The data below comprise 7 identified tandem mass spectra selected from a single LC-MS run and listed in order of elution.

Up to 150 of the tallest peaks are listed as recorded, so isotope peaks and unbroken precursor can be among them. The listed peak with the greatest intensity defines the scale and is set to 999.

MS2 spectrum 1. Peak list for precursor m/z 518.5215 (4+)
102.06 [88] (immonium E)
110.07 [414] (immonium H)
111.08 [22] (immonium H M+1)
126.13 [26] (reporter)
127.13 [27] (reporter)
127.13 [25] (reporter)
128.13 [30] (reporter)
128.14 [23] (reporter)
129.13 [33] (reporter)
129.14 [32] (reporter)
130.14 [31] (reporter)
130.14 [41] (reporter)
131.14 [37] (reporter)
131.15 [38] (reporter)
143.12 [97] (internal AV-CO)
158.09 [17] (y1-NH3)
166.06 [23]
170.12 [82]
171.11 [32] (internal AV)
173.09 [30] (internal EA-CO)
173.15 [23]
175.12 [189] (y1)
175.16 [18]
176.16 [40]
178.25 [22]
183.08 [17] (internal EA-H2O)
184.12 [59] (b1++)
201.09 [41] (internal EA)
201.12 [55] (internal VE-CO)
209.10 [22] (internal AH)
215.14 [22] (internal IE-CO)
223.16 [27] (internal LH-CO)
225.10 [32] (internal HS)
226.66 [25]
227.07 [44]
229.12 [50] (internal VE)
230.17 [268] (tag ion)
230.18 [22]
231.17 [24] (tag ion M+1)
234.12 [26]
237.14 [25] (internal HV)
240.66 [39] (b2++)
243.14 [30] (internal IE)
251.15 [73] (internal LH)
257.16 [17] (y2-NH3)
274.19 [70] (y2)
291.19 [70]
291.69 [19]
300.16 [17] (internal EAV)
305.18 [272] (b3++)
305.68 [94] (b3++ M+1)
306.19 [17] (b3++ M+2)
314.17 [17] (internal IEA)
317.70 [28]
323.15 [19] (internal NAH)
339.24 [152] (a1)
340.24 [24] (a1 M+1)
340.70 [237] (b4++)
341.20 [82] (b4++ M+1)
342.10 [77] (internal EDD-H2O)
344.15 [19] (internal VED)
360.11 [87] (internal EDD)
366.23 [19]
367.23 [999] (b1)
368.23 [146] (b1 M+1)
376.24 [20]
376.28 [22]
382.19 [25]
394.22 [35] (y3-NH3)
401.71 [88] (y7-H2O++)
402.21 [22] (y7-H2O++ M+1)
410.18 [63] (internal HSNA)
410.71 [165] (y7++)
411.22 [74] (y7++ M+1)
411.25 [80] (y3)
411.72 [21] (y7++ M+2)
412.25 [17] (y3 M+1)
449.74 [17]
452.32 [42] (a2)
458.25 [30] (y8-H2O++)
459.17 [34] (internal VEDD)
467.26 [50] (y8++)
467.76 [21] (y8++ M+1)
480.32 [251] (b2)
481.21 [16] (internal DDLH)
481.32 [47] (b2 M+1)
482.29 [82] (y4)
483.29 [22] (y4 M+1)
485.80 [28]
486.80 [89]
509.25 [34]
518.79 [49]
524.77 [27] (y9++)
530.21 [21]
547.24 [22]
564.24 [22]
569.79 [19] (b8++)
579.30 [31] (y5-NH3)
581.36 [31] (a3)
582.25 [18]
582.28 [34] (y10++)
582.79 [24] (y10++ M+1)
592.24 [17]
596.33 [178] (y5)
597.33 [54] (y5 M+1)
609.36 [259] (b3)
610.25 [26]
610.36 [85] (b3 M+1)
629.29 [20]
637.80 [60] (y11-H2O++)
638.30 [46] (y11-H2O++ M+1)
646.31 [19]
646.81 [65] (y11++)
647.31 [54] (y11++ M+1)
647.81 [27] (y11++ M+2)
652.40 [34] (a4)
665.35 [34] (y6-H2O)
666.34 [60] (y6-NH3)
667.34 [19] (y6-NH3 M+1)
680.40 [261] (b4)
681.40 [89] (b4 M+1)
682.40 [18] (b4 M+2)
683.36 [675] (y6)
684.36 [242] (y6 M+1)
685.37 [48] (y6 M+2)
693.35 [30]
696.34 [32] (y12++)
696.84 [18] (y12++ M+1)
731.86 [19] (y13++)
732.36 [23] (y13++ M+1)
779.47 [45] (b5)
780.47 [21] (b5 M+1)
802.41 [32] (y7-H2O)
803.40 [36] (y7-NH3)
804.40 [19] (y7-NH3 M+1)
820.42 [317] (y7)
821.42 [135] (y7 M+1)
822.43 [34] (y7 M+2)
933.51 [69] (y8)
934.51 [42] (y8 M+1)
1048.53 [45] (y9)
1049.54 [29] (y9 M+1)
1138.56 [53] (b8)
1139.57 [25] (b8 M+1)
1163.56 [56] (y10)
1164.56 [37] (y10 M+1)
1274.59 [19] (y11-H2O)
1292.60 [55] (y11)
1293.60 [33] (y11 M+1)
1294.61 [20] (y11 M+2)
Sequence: [+229.1629]-HIEAVEDDLHSNAHVR
Estimated probability: 99%
Other contenders: n/a
Modified residues: a TMT 6/10/11-plex tag on the N-terminus
Formula: C85[13C]4H140N27[15N]O29
Source protein: GntR domain protein (Dhaf_4413, B8FVL6)
Taxon: Desulfitobacterium hafniense

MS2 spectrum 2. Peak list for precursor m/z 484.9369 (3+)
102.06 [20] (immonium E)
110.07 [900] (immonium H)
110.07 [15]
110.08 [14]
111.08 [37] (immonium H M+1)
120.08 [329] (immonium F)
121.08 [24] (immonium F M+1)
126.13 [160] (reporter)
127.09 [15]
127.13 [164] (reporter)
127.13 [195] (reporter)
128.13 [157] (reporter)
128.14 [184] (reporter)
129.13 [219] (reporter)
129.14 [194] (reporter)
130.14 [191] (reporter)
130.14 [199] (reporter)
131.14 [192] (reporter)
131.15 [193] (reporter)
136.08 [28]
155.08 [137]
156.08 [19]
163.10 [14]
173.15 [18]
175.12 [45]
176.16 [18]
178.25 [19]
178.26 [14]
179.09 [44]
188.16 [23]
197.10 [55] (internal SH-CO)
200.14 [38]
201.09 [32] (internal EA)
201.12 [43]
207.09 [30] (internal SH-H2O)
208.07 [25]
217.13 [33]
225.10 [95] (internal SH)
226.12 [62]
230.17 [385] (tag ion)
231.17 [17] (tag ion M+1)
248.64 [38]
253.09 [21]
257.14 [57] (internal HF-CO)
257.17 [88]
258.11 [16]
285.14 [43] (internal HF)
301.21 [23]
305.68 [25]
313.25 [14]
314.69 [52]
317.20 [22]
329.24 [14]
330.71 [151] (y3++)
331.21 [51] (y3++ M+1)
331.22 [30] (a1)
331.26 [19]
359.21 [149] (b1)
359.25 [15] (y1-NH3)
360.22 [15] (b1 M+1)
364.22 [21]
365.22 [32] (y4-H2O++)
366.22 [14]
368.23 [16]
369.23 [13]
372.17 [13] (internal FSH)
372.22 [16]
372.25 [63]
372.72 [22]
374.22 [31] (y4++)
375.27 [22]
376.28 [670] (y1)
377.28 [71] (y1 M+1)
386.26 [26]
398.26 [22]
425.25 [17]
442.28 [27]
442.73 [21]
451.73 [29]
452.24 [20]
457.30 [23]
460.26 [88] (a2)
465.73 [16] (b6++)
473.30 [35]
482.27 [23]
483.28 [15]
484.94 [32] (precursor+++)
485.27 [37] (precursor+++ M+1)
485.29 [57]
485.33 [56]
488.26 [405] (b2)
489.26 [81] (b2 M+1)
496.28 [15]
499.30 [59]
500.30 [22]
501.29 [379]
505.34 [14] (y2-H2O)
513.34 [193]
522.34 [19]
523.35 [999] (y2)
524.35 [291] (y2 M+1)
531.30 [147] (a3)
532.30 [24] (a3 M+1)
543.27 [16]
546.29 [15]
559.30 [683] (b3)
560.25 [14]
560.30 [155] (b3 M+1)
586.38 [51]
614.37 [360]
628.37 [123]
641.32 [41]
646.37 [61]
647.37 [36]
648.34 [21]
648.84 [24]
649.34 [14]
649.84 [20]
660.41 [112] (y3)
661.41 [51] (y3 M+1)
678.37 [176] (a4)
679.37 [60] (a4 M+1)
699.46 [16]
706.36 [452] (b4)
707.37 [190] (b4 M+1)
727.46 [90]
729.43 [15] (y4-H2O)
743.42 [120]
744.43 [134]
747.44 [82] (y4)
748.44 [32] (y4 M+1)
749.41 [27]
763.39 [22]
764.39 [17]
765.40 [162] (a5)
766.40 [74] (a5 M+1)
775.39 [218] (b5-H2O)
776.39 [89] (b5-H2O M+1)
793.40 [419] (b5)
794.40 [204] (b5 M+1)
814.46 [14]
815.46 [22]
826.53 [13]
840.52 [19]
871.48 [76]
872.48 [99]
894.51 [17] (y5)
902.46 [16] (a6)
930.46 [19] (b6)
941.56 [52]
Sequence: [+229.1629]-EEAFSHFK[+229.1629]
Estimated probability: 99%
Other contenders: n/a
Modified residues: a TMT 6/10/11-plex tag on the N-terminus and a TMT 6/10/11-plex tag on K8
Formula: C62[13C]8H103N13[15N]2O18
Source protein: ABC transporter related (Dhaf_0879, B8FX56)
Taxon: Desulfitobacterium hafniense

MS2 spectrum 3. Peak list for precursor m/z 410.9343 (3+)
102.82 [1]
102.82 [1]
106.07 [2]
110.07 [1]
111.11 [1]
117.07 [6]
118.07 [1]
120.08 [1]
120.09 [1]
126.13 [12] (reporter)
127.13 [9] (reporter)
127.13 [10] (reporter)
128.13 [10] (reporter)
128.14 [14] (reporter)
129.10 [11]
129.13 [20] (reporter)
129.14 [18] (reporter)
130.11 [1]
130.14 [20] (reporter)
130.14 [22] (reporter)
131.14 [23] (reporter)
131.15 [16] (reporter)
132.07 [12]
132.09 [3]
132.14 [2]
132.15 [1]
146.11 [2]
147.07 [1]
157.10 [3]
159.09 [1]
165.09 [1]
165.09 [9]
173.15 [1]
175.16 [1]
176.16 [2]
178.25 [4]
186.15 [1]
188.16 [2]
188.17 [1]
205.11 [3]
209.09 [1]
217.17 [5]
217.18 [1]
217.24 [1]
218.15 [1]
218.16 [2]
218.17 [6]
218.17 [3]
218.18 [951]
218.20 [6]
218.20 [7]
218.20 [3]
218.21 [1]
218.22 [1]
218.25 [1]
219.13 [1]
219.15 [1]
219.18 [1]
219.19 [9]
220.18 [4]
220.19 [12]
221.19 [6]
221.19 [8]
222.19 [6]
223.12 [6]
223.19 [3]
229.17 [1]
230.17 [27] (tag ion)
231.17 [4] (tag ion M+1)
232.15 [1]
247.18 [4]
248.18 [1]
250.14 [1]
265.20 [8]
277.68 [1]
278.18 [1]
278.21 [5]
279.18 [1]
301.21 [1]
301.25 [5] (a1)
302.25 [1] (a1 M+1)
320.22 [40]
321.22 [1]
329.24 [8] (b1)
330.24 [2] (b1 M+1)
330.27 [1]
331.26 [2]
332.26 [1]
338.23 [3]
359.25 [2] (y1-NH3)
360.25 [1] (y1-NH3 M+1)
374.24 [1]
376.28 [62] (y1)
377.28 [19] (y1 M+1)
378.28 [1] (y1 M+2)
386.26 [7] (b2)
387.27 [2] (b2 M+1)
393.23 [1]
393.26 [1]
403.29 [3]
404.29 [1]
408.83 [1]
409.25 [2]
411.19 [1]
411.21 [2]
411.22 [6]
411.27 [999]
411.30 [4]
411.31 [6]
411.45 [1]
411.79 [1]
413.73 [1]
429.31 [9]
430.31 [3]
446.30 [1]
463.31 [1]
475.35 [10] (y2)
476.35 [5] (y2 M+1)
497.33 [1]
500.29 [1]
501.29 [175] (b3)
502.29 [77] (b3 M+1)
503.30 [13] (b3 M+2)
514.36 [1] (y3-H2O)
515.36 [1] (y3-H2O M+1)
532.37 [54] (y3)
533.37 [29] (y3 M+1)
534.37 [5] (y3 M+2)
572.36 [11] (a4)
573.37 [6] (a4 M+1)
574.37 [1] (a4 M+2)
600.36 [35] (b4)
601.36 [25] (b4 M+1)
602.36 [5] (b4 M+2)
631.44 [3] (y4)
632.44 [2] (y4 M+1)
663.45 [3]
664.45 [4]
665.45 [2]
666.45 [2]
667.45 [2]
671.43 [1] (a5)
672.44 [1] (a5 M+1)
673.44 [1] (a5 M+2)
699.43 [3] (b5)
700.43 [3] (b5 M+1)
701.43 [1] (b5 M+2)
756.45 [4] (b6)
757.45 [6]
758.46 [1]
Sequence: [+229.1629]-VGDVVGVK[+229.1629]
Estimated probability: 99%
Other contenders: n/a
Modified residues: a TMT 6/10/11-plex tag on the N-terminus and a TMT 6/10/11-plex tag on K8
Formula: C50[13C]8H101N11[15N]2O15
Source protein: Small ribosomal subunit protein uS4 (rpsD, B8G1Z3)
Taxon: Desulfitobacterium hafniense

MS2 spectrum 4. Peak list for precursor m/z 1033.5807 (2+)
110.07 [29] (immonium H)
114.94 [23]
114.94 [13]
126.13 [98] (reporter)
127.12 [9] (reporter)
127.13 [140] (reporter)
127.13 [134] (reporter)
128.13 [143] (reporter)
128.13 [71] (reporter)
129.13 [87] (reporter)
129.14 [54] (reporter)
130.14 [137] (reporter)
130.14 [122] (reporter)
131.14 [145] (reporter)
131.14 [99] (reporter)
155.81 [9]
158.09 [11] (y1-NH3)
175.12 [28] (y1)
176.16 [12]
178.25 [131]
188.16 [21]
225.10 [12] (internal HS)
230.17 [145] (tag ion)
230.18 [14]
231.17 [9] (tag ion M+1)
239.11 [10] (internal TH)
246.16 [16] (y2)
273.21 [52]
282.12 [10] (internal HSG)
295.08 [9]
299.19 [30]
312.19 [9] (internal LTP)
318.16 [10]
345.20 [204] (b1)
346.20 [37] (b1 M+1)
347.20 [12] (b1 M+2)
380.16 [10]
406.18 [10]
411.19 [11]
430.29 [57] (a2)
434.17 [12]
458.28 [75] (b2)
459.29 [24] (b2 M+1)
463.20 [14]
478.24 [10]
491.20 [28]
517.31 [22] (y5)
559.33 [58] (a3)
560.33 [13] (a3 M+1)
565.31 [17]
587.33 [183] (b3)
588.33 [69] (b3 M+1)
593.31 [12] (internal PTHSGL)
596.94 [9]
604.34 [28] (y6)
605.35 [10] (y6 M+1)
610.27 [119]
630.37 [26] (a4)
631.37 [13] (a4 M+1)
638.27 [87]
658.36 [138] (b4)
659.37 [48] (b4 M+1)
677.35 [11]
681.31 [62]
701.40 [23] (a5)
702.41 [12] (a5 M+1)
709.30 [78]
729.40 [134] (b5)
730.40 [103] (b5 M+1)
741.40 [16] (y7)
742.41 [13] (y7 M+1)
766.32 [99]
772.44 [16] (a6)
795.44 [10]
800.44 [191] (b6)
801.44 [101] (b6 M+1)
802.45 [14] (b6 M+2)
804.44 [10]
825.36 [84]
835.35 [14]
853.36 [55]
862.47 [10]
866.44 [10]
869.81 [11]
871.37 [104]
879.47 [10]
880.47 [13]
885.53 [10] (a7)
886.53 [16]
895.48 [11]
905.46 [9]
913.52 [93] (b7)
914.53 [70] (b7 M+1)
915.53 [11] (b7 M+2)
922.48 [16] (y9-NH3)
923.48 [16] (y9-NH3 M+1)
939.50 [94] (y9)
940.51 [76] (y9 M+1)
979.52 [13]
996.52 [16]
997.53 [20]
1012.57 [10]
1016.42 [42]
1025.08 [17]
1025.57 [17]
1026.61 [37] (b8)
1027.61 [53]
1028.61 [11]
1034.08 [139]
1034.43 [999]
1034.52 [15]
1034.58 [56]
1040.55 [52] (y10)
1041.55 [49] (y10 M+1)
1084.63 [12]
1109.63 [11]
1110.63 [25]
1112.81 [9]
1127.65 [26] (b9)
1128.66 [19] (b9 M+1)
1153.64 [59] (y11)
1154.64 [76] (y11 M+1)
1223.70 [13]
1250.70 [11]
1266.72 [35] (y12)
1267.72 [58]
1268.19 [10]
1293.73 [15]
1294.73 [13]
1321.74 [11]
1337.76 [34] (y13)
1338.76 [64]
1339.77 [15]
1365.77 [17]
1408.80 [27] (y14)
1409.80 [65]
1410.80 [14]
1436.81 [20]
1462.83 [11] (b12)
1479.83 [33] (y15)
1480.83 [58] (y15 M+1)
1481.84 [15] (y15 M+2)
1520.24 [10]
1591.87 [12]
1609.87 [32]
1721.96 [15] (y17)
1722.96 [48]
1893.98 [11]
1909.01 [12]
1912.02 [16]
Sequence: [+229.1629]-DLEAAAILTPTHSGLTAR
Estimated probability: 99%
Other contenders: n/a
Modified residues: a TMT 6/10/11-plex tag on the N-terminus
Formula: C87[13C]4H153N24[15N]O29
Source protein: Pyruvate kinase (Dhaf_2755, B8FWG8)
Taxon: Desulfitobacterium hafniense

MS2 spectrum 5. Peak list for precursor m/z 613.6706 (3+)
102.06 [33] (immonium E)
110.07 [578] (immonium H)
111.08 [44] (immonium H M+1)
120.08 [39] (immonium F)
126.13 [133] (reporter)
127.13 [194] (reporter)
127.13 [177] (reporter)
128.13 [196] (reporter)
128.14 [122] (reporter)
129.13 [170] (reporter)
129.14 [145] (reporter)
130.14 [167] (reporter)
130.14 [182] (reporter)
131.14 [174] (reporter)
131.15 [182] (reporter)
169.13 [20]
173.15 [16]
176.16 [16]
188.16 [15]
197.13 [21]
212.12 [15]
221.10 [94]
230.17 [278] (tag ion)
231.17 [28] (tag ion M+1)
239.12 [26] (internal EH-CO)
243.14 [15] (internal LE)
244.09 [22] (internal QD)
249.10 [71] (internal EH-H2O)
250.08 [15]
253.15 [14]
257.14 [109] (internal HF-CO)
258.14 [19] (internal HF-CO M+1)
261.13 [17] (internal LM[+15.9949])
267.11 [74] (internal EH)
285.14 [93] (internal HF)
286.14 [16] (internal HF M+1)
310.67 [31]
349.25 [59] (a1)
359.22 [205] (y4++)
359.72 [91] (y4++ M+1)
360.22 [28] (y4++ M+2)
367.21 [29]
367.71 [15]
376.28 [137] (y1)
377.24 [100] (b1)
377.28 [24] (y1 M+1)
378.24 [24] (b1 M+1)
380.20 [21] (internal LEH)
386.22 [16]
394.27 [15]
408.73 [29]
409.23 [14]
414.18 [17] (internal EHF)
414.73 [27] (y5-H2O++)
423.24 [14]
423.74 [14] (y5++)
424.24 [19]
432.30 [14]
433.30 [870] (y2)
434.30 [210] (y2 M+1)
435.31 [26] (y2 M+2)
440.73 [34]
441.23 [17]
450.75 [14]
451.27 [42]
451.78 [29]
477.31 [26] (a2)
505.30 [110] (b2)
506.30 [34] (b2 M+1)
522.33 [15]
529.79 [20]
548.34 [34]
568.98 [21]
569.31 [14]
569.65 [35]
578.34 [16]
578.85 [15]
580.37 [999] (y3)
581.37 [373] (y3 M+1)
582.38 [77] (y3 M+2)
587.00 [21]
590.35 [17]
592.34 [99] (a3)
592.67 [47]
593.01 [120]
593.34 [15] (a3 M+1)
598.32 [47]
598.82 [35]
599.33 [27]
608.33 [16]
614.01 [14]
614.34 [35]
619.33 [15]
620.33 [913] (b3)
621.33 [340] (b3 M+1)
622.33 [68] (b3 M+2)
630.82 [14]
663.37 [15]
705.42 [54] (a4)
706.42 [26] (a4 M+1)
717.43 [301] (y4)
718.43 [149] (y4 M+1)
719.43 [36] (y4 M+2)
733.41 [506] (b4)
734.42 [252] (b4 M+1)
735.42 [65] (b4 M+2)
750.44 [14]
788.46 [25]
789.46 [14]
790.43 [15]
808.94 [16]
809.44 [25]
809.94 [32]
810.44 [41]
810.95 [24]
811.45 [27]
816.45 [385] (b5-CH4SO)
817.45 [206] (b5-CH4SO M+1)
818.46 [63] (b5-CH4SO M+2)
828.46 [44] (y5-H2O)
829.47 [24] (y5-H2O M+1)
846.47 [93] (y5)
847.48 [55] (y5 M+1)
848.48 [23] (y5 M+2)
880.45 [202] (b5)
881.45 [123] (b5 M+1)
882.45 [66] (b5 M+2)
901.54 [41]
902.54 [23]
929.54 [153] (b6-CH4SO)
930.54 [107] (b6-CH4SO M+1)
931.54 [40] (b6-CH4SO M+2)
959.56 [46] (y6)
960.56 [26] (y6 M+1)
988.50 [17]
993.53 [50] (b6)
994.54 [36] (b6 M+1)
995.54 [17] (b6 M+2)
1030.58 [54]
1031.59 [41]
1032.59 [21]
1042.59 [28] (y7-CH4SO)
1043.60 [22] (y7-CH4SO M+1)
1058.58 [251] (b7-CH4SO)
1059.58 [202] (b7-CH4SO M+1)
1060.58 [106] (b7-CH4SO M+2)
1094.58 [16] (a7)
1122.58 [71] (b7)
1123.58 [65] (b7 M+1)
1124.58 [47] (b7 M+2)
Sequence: [+229.1629]-FQDLM[+15.9949]LEHFGK[+229.1629]
Estimated probability: 99%
Other contenders: n/a
Modified residues: a TMT 6/10/11-plex tag on the N-terminus, oxidation on M5 and a TMT 6/10/11-plex tag on K11
Formula: C79[13C]8H133N17[15N]2O22S
Source protein: Uncharacterized protein (Dhaf_1484, B8FP11)
Taxon: Desulfitobacterium hafniense

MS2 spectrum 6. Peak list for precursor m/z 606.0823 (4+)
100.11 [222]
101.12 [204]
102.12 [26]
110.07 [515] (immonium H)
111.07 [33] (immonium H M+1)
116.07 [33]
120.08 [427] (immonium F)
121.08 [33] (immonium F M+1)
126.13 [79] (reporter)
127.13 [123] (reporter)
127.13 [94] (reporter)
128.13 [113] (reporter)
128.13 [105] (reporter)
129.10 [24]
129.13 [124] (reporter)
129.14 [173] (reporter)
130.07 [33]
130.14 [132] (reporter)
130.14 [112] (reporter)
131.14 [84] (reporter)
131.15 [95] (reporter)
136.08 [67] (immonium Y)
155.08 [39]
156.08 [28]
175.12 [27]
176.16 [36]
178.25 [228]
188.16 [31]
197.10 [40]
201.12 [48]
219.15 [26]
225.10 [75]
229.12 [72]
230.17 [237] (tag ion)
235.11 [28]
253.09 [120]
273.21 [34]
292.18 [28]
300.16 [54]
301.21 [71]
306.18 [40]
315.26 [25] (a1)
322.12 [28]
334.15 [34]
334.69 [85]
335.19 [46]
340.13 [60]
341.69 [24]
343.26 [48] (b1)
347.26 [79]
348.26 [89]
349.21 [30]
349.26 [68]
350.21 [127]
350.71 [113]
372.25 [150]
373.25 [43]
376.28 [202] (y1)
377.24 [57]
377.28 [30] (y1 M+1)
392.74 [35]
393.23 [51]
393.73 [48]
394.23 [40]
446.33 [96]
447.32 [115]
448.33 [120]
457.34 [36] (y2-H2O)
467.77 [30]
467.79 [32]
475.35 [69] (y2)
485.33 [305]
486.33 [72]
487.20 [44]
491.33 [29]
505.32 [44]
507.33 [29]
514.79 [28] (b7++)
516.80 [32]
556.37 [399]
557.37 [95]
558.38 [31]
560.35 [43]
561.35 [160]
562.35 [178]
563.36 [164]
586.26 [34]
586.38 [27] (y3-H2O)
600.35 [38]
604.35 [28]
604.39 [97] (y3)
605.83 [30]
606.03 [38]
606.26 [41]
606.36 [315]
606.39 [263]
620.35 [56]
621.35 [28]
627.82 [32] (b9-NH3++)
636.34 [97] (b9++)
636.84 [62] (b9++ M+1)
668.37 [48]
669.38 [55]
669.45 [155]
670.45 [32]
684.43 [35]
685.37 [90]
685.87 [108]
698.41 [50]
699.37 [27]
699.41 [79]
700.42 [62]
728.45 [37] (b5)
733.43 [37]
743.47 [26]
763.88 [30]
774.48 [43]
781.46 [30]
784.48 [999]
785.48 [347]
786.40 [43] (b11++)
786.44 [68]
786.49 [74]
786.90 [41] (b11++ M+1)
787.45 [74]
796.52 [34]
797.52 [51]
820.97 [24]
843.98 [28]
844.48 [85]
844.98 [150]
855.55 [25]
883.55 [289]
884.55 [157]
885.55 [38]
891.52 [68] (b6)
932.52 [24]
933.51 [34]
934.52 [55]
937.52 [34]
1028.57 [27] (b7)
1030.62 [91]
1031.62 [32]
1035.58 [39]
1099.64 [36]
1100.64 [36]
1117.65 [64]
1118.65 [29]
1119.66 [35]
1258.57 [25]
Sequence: [+229.1629]-ILQGSYHQDWNFVEVK[+229.1629]
Estimated probability: 99%
Other contenders: n/a
Modified residues: a TMT 6/10/11-plex tag on the N-terminus and a TMT 6/10/11-plex tag on K16
Formula: C107[13C]8H171N25[15N]2O30
Source protein: Beta-lactamase domain protein (Dhaf_1187, B8G130)
Taxon: Desulfitobacterium hafniense

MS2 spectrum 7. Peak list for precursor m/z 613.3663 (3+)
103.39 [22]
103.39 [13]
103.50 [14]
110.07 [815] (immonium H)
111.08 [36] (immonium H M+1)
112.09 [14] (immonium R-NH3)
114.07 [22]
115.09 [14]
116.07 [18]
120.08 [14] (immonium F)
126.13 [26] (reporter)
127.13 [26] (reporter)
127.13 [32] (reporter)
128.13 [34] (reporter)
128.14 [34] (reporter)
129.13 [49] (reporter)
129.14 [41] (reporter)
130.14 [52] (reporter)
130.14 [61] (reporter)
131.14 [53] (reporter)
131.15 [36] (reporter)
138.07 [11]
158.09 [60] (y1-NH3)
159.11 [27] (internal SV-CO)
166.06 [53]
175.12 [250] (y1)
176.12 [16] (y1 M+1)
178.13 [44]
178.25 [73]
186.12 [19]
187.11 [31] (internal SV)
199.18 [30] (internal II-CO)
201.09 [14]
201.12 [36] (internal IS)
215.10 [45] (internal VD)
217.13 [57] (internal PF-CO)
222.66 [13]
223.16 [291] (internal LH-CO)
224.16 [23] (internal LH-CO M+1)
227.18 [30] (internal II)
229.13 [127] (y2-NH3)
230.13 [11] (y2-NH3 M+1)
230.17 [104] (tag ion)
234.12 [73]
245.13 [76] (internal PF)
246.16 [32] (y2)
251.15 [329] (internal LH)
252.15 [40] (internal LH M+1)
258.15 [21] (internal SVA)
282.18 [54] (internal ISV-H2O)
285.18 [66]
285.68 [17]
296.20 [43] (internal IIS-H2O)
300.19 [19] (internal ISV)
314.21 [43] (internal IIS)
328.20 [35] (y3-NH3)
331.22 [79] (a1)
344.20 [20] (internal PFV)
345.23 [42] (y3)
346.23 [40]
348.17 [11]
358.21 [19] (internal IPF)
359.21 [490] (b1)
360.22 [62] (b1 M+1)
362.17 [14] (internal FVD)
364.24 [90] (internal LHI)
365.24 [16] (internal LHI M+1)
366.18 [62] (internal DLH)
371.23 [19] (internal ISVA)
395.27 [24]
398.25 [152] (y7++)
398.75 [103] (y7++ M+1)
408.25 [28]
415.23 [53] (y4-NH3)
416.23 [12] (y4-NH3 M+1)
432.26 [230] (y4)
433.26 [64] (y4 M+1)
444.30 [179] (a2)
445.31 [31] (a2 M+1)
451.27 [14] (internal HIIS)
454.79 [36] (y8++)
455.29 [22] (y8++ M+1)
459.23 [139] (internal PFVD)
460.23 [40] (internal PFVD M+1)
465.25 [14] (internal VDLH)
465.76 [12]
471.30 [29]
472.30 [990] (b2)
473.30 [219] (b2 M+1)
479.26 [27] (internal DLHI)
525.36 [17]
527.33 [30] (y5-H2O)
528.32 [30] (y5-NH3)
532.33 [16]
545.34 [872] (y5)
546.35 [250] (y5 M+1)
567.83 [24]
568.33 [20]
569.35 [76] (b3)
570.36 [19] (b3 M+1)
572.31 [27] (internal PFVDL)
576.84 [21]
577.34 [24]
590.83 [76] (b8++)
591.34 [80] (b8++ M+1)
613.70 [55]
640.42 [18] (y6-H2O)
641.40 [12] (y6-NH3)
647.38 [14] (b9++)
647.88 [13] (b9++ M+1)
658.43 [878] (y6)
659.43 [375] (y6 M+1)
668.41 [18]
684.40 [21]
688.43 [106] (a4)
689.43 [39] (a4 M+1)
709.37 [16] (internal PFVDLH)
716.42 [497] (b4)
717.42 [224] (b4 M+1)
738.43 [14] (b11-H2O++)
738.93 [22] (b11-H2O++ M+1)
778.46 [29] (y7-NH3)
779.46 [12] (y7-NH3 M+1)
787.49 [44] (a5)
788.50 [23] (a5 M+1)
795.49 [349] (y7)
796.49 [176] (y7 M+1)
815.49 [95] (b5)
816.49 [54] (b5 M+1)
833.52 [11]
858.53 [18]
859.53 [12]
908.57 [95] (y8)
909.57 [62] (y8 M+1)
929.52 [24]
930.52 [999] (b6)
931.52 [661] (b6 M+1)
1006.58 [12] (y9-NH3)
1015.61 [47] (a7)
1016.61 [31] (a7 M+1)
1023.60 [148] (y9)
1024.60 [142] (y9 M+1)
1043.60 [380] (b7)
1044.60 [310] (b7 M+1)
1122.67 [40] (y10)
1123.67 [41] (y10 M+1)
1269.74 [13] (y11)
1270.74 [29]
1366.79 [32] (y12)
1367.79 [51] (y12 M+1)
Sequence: [+229.1629]-EIPFVDLHIISVAR
Estimated probability: 99%
Other contenders: n/a
Modified residues: a TMT 6/10/11-plex tag on the N-terminus
Formula: C83[13C]4H141N20[15N]O22
Source protein: UspA domain protein (Dhaf_1164, B8G108)
Taxon: Desulfitobacterium hafniense

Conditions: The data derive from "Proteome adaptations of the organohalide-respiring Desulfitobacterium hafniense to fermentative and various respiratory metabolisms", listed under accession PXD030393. This sample is of Desulfitobacterium hafniense DCB-2 origin. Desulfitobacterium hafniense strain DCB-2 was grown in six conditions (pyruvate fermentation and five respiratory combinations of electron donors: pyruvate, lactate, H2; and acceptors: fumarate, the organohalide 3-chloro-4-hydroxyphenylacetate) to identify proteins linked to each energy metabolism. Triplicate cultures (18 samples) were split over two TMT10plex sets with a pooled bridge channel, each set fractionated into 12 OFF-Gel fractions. Cell pellets sonicated, SDS-solubilised, FASP digestion with Lys-C/trypsin, TMT10plex labelling, pooled, OFF-Gel fractionation into 12 fractions; nano RP C18 LC on Orbitrap Fusion Lumos, top-speed DDA with HCD. Recorded for this sample: strain: DCB-2; material: cells; extract: OFF-Gel peptide fraction; fraction: 05. Proteolysis: trypsin. Fragmentation: HCD; instrument: Orbitrap Fusion Lumos.